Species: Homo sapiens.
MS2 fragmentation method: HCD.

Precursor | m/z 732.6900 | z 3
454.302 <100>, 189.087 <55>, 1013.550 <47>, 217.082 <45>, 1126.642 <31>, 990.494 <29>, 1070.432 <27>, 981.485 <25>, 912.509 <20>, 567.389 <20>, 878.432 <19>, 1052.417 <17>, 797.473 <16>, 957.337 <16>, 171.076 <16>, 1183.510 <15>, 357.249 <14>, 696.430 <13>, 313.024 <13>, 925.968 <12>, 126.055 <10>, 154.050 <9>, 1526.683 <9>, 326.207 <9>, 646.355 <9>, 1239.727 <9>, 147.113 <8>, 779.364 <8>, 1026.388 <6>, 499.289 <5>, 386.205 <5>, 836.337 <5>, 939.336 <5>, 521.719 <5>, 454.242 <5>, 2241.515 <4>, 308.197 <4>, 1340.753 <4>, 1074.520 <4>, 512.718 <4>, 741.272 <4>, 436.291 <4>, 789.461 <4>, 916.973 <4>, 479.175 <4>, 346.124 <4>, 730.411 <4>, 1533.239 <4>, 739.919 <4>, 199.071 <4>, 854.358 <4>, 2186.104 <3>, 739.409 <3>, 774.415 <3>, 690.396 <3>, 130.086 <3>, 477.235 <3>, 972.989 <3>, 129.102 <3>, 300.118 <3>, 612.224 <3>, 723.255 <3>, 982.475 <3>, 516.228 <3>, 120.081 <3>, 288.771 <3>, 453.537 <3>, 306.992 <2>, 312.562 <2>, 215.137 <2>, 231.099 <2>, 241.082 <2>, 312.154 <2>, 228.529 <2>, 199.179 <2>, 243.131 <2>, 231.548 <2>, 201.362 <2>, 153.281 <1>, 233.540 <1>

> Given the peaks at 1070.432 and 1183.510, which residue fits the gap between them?
The separation is 113.078, consistent with leucine or isoleucine (L/I) at residue mass 113.084.

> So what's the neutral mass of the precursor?
The m/z less the proton mass (1.00728), all multiplied by 3, is 2195.048 Da.

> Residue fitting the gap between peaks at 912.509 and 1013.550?
Gap: 101.041 | Match: threonine (T) | Residue mass: 101.048

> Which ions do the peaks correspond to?
129.10 → y1-H2O+
130.09 → y1-NH3+
147.11 → y1+
189.09 → a2+
199.07 → b2-H2O+
215.14 → internal-TI
217.08 → b2+
231.10 → internal-TE
308.20 → internal-LPP
346.12 → b3+
357.25 → y3+
436.29 → y4-H2O+
454.30 → y4+
479.18 → b8++
567.39 → y5+
696.43 → y6+
730.41 → y13-H2O++
739.41 → y13++
797.47 → y7+
912.51 → y8+
916.97 → y16-H2O++
925.97 → y16++
939.34 → b8-H2O+
957.34 → b8+
981.49 → y17-H2O++
990.49 → y17++
1013.55 → y9+
1052.42 → b9-H2O+
1070.43 → b9+
1126.64 → y10+
1183.51 → b10+
1239.73 → y11+
1340.75 → y12+

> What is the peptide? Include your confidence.
1. SEEDEEHTIITDTELPPLK, 99%